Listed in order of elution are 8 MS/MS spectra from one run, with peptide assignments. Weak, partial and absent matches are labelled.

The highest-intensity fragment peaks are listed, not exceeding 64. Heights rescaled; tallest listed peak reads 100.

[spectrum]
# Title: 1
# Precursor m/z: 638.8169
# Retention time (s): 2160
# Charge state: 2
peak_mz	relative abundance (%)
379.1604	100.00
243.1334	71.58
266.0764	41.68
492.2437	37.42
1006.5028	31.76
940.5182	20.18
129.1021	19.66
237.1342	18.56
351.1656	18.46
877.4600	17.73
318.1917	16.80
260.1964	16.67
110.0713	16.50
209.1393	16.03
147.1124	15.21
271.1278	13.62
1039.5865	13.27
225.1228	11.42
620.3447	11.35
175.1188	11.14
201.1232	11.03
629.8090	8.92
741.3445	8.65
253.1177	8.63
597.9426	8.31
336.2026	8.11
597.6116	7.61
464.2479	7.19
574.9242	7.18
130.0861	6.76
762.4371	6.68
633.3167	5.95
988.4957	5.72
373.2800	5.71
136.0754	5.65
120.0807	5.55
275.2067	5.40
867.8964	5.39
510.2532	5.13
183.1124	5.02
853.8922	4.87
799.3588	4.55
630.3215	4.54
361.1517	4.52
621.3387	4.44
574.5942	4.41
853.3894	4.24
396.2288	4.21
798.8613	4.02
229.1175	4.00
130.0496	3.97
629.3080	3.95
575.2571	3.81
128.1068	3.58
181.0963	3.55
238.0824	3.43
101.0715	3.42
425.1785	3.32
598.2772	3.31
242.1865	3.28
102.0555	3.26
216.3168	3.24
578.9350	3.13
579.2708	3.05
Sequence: [Acetyl]-DIEDESTGLKK
Confidence: 55%
Next best: none of these, 45%
Precursor neutral mass: 1275.619 Da
What each peak is: 102.0555 immonium E; 129.1021 y1-18; 130.0496 a1; 130.0861 y1-17; 147.1124 y1; 243.1334 a2; 253.1177 b2-18; 271.1278 b2; 275.2067 y2; 629.8090 precursor-18^2; 762.4371 y7; 877.4600 y8; 988.4957 y9-18; 1006.5028 y9

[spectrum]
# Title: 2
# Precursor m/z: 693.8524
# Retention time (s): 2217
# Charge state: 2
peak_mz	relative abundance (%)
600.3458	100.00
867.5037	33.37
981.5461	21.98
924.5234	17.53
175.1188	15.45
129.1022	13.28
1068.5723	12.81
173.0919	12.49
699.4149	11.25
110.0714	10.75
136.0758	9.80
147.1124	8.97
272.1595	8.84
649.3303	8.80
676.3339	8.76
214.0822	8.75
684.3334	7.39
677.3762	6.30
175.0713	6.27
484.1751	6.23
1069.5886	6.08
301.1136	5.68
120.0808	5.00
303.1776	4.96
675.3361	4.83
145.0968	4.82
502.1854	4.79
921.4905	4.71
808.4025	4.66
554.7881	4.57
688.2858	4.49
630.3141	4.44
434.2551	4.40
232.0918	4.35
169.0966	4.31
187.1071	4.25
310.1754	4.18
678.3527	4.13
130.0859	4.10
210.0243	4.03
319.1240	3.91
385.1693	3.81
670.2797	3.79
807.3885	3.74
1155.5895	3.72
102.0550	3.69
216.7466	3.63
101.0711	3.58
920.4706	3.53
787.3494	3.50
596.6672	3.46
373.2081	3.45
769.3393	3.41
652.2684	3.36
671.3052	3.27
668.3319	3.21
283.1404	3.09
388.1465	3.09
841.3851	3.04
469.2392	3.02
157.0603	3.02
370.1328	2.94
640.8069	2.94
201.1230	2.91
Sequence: SSGSSGGPAVPTVQR
Confidence: 99%
Next best: n/a
Precursor mass error: +0.2 ppm | Backbone bonds with an ion: 10 of 14 | Precursor neutral mass: 1385.690 Da
What each peak is: 101.0711 immonium Q; 157.0603 b2-18; 169.0966 int(PA); 175.0713 b2; 175.1188 y1; 201.1230 int(TV); 214.0822 b3-18; 232.0918 b3; 283.1404 int(GGPA); 301.1136 b4-18; 303.1776 y2; 319.1240 b4; 388.1465 b5-18; 434.2551 y8^2; 502.1854 b7-18; 600.3458 y5; 670.2797 b9-18; 688.2858 b9; 699.4149 y6; 769.3393 b10-18; 787.3494 b10; 867.5037 y8; 924.5234 y9; 981.5461 y10; 1068.5723 y11

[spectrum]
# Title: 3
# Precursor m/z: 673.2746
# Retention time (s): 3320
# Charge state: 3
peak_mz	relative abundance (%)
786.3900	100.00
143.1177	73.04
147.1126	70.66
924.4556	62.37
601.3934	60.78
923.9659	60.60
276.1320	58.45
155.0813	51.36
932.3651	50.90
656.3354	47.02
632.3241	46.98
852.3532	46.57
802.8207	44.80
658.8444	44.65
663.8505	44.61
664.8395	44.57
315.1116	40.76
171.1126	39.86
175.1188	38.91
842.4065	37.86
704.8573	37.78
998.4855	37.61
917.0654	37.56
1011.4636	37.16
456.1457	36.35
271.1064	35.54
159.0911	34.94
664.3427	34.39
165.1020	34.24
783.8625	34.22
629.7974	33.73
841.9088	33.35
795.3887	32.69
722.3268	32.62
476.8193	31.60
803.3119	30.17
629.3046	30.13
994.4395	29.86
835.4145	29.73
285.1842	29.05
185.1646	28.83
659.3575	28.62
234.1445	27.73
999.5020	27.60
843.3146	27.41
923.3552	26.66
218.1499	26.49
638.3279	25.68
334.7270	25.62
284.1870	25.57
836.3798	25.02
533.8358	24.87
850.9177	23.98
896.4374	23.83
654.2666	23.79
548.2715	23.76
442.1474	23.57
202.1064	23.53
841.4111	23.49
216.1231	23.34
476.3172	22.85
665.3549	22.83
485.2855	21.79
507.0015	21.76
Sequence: GPC[Carbamidomethyl]VSENEIGTGGTC[Carbamidomethyl]QWK with a calcium ion in place of two protons (+37.947 Da); the site is not settled
Confidence: 40%
Next best: none of these, 60%
Precursor neutral mass: 2016.802 Da
What each peak is: 147.1126 y1; 155.0813 b2; 159.0911 immonium W; 315.1116 b3; 654.2666 y17^3; 722.3268 y5; 802.8207 y14^2; 852.3532 y15^2; 923.3552 y16-18^2; 932.3651 y16^2; 994.4395 y9

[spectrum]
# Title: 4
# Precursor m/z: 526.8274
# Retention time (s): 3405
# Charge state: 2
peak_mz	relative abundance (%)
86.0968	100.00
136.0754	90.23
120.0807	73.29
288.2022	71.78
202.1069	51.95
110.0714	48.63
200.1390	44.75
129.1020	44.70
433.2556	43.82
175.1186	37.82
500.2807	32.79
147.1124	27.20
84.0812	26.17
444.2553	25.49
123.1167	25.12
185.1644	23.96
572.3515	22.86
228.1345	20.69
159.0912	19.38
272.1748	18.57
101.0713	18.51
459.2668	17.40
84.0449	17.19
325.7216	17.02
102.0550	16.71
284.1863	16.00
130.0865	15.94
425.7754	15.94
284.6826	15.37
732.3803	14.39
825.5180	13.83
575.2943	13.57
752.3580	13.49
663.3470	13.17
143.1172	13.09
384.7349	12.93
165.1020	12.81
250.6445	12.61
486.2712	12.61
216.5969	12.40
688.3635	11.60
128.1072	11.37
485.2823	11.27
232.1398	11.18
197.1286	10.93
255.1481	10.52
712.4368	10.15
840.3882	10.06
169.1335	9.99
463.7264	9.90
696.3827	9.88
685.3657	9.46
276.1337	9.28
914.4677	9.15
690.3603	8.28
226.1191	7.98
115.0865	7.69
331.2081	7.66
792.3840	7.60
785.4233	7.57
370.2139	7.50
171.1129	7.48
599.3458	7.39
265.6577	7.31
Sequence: [Carbamidomethyl]-AVILIGGPQK
Confidence: 65%
Next best: none of these, 35%
Precursor neutral mass: 1051.640 Da
What each peak is: 84.0449 immonium Q-17; 84.0812 immonium K-17; 86.0968 immonium L/I; 101.0713 a1; 129.1020 y1-18; 130.0865 y1-17; 147.1124 y1; 200.1390 a2; 228.1345 b2; 486.2712 y5; 599.3458 y6; 712.4368 y7; 825.5180 y8

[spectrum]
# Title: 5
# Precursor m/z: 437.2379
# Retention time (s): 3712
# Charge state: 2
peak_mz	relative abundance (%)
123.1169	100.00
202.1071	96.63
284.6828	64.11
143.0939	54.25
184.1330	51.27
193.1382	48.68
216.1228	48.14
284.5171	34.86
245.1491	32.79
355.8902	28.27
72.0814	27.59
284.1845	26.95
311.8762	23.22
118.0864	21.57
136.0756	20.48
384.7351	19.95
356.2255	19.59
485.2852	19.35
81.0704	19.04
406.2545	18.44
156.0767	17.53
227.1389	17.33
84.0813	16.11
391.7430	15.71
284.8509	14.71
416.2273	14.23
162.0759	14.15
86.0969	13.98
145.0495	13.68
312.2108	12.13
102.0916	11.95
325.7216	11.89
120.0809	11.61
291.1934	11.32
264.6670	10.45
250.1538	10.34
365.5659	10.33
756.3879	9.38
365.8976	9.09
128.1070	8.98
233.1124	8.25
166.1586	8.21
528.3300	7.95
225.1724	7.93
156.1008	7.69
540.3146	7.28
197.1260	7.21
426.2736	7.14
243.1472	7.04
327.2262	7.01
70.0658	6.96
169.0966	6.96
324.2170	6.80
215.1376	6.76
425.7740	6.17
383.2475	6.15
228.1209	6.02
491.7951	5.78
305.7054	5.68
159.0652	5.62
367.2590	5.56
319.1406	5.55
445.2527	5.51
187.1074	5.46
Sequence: [Acetyl]-LRVETDV
Confidence: 35%
Next best: none of these, 65%
Precursor neutral mass: 872.461 Da
What each peak is: 72.0814 immonium V; 86.0969 immonium L/I; 118.0864 y1; 128.1070 a1; 156.1008 b1; 233.1124 y2; 540.3146 b4; 756.3879 b6

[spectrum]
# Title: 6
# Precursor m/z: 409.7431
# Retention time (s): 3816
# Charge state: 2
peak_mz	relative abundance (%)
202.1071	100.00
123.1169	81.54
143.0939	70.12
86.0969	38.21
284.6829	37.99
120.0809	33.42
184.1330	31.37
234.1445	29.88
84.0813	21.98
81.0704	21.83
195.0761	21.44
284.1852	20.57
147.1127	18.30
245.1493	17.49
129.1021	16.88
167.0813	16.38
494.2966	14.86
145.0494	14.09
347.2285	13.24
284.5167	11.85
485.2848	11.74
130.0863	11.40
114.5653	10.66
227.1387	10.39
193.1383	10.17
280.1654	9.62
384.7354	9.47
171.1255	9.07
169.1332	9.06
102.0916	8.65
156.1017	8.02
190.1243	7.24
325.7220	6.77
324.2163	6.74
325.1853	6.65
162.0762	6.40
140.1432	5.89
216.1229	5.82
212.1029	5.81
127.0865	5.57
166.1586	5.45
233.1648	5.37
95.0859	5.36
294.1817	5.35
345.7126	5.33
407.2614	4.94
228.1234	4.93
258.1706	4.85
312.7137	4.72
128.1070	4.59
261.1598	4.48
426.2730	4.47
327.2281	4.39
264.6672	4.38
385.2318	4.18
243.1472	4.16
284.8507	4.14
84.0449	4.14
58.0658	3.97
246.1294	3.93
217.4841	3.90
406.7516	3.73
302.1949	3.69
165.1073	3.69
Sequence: [Delta:H(2)C(2)]-QGLFLSK
Confidence: 85%
Next best: none of these, 15%
Precursor mass error: +2.3 ppm | Backbone bonds with an ion: 5 of 6 | Precursor neutral mass: 817.472 Da
What each peak is: 84.0449 immonium Q-17; 84.0813 immonium K-17; 86.0969 immonium L/I; 120.0809 immonium F; 127.0865 a1; 129.1021 y1-18; 130.0863 y1-17; 147.1127 y1; 195.0761 b2-17; 212.1029 b2; 234.1445 y2; 325.1853 b3; 347.2285 y3; 494.2966 y4

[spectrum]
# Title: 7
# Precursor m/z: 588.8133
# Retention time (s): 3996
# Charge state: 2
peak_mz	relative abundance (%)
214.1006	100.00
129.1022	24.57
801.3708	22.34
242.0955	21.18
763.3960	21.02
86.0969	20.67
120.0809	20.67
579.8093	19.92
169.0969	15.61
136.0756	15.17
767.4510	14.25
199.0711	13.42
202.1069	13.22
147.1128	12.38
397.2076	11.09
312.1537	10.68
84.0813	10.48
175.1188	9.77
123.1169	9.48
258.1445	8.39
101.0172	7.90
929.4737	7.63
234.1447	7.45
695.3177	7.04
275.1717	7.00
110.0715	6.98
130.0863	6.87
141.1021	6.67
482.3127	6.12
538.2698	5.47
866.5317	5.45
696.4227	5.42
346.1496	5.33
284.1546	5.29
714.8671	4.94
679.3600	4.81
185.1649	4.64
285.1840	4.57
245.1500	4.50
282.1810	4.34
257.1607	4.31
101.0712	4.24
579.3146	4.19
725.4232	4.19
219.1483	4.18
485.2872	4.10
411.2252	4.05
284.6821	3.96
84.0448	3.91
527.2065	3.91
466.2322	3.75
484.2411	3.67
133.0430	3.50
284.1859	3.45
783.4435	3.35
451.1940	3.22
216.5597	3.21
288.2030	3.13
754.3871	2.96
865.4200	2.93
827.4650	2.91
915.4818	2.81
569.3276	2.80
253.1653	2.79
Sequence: [Acetyl]-LRGLPFGC[Carbamidomethyl]SK
Confidence: 65%
Next best: none of these, 35%
Precursor neutral mass: 1175.612 Da
What each peak is: 84.0813 immonium K-17; 86.0969 immonium L/I; 120.0809 immonium F; 129.1022 y1-18; 130.0863 y1-17; 133.0430 immonium C(cam); 147.1128 y1; 234.1447 y2; 451.1940 y4; 482.3127 b4; 579.8093 precursor-18^2; 695.3177 y6; 783.4435 b7; 865.4200 y8

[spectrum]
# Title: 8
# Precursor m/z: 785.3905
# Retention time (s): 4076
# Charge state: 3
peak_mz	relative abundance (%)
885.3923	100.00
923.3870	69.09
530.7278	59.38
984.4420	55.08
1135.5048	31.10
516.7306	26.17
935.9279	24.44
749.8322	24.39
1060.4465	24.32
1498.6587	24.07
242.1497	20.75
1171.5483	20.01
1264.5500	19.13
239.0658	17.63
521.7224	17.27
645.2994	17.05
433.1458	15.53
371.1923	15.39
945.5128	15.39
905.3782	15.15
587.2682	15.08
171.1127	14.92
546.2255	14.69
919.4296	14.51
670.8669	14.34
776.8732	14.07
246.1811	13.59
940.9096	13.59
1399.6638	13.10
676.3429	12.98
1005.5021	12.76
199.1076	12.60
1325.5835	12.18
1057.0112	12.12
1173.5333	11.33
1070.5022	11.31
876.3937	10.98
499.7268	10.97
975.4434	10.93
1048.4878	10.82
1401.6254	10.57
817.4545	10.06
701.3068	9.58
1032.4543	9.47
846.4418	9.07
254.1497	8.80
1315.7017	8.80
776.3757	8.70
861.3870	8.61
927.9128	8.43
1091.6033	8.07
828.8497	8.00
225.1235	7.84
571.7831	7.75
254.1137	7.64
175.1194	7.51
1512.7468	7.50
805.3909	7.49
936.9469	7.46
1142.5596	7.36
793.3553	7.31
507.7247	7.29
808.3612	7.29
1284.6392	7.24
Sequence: IQEITEQLDITTSEYE[Carbamidomethyl]KEK
Confidence: 10%
Next best: IQEITEQLDITTSE[Carbamidomethyl]YEKEK, 10%; IQEITEQLDITTSEYEKE[Carbamidomethyl]K, 10%; IQEITEQLDITTSEYEK[Carbamidomethyl]EK, 5%; none of these, 65%
Precursor neutral mass: 2353.150 Da
What each peak is (first sequence): 225.1235 b2-17; 242.1497 b2; 371.1923 b3; 1048.4878 y17-17^2; 1057.0112 y17^2; 1070.5022 y8; 1171.5483 y9; 1284.6392 y10; 1399.6638 y11; 1512.7468 y12

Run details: Organism: Mus musculus. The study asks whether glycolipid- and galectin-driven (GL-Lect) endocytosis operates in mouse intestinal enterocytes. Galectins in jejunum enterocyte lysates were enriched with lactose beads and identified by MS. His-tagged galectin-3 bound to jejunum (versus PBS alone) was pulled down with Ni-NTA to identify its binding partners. Sample conditions: strain: C57BL/6; material: jejunum enterocytes. The protein sample was treated with trypsin for digestion. Ion dissociation was performed by HCD.